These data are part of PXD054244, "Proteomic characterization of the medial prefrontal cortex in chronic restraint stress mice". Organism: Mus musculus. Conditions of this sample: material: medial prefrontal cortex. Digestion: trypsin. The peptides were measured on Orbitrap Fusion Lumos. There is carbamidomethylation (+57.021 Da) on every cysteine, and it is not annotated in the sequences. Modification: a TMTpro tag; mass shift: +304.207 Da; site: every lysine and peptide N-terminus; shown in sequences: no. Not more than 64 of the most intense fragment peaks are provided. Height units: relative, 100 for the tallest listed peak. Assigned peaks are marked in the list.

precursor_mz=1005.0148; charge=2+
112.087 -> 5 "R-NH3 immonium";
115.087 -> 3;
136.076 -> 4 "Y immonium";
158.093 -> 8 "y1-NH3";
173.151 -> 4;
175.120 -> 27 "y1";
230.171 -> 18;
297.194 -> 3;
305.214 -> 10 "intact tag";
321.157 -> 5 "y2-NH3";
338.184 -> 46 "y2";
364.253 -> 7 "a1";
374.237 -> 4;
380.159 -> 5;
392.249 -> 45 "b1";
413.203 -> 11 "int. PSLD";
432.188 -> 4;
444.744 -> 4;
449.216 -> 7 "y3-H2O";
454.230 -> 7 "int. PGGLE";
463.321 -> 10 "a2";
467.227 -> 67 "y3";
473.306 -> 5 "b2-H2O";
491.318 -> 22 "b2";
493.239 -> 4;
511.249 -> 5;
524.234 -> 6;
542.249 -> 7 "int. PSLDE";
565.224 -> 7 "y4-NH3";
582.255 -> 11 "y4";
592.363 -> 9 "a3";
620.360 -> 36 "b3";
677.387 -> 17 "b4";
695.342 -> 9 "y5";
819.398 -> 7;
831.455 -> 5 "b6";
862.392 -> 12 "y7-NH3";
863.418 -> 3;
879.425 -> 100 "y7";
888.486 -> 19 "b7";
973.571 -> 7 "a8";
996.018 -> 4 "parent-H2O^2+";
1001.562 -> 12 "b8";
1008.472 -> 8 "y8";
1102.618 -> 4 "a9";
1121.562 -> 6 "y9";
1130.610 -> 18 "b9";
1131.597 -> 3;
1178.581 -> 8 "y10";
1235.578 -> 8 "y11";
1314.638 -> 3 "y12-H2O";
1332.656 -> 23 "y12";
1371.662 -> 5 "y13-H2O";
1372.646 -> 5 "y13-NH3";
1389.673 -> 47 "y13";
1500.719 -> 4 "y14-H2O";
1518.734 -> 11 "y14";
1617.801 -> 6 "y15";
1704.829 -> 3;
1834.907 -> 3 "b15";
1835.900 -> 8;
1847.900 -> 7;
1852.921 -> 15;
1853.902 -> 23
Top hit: SVEGPGGLEPSLDEYR
Conf.: 0.99
PTMs: only the fixed ones
Elemental formula: C81[13C]7H138N20[15N]2O31
Matched intensity: 84%
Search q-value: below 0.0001
Protein: Protein FAM171A2 (Fam171a2, A2A699)
Location: 445-460
Precursor neutral mass: 2008.015 Da